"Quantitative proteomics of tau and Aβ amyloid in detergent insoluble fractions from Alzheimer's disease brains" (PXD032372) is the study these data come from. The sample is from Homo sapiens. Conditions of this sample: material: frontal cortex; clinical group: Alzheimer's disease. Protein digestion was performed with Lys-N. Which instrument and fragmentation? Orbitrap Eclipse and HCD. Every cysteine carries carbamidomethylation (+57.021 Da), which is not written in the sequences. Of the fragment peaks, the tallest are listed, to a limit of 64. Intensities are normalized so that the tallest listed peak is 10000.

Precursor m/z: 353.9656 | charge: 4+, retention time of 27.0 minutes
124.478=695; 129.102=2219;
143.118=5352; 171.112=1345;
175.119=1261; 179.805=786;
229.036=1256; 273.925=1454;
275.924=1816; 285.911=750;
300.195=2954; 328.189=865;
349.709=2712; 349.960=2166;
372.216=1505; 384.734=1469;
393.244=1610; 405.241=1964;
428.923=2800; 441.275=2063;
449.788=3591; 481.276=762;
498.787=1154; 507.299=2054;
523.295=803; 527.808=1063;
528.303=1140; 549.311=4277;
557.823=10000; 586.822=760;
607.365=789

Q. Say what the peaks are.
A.
m/z 175.119: y1 +R
m/z 393.244: y6^2
m/z 449.788: y7^2 +L
m/z 300.195: y7^3
m/z 507.299: y8^2 +D
m/z 557.823: y9^2 +T
m/z 372.216: y9^3
m/z 607.365: y10^2 +V
m/z 405.241: y10^3
m/z 428.923: y11^3 +A
m/z 328.189: y5-NH3^2
m/z 384.734: y6-NH3^2
m/z 441.275: y7-NH3^2
m/z 498.787: y8-NH3^2
m/z 549.311: y9-NH3^2
m/z 349.709: prec-NH3^4
m/z 143.118: AV-CO internal
m/z 171.112: AV internal
m/z 349.960: prec-NH3^4 iso1

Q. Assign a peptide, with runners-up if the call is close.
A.
1) KAVTDLLGRRQR [almost certain, 99%]

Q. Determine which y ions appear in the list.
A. y1, y6, y7, y8, y9, y10 and y11.